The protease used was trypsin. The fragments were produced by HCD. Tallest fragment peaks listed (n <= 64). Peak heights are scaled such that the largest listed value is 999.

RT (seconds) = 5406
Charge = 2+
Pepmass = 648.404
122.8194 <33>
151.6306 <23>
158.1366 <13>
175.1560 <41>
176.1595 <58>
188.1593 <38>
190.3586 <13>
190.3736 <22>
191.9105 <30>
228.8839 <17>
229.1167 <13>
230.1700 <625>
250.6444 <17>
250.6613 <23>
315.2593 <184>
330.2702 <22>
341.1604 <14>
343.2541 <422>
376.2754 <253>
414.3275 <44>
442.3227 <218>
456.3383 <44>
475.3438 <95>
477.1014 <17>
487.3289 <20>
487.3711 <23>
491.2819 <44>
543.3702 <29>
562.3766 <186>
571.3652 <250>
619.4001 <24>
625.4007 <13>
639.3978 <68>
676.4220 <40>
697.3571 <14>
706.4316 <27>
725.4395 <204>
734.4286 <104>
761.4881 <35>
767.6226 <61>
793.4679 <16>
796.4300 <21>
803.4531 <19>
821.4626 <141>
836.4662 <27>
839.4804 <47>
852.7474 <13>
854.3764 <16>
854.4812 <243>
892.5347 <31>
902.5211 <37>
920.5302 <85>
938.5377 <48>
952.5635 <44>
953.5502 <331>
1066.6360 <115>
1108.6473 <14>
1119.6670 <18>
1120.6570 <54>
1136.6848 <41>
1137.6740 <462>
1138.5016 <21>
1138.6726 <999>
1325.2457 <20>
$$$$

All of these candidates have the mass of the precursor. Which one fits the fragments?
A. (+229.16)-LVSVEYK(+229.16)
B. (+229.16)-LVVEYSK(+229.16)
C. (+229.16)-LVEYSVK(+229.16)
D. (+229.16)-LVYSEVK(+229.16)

Result: C, (+229.16)-LVEYSVK(+229.16). Ion types: b and y; matched: 6 for A, 6 for B, 12 for C and 8 for D.

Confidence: 99%
Annotation:
376.28,y1
475.34,y2
562.38,y3
725.44,y4
854.48,y5
953.55,y6
343.25,b1
442.32,b2
571.37,b3
734.43,b4
821.46,b5
920.53,b6
836.47,y5-H2O
803.45,b5-H2O
902.52,b6-H2O
315.26,a1
414.33,a2
543.37,a3
706.43,a4
793.47,a5
892.53,a6
639.40,precursor-H2O++
229.12,internal VE
230.17,tag ion